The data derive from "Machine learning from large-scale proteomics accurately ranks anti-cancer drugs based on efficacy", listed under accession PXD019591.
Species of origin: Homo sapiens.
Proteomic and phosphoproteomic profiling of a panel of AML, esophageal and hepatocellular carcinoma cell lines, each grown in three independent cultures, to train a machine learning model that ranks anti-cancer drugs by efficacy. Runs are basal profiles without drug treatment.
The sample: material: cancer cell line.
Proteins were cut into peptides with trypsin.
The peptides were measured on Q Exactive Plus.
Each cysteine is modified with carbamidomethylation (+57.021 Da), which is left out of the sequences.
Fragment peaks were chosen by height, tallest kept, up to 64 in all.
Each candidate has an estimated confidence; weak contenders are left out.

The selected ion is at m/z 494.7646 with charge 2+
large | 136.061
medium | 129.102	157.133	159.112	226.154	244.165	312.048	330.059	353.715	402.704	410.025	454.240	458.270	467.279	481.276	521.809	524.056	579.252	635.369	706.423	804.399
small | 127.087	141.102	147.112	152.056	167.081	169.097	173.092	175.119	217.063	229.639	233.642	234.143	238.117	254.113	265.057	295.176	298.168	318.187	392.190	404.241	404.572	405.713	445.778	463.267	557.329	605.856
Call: no peptide assigned